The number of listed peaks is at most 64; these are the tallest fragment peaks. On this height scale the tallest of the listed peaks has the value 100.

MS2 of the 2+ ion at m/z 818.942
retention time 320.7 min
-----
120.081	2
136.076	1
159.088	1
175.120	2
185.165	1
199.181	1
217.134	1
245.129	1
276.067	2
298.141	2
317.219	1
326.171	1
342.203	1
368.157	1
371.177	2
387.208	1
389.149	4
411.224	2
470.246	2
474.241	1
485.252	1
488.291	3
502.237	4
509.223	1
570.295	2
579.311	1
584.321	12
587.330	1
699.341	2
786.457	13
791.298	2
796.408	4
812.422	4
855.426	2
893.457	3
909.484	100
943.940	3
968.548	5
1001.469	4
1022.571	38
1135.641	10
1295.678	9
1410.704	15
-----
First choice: LLDC[Carbamidomethyl]LLPLDVYFR 99%
Modified residues: carbamidomethylation on C4; Calculated mass: 1635.8695 Da; Backbone bonds with an ion: 10 of 12; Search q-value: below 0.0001; Measured neutral mass: 1635.869 Da
Interpreted peaks: 120.081 imm(F); 136.076 imm(Y); 175.120 y1; 199.181 a2; 276.067 internal DC[Carbamidomethyl]; 326.171 internal PLD; 342.203 b3; 387.208 internal C[Carbamidomethyl]LL; 389.149 internal LDC[Carbamidomethyl]; 474.241 a4; 485.252 y3; 502.237 b4; 584.321 y4; 699.341 y5; 812.422 y6; 909.484 y7; 1022.571 y8; 1135.641 y9; 1295.678 y10; 1410.704 y11

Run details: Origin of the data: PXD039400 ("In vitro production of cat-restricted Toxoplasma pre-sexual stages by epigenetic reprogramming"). Organisms in this study: Homo sapiens and Toxoplasma gondii RH. The sample: strain: RH AP2XII-1 mAID / AP2XI-2 mAID; material: infected human foreskin fibroblast cells; genotype: AP2XII-1 and AP2XI-2 conditional double knockdown (auxin-inducible degron); treatment: indole-3-acetic acid (AP2 depletion); time: 48 h; medium: DMEM with 10% fetal bovine serum. Digestion of the proteins employed trypsin. MS used: Q Exactive HF.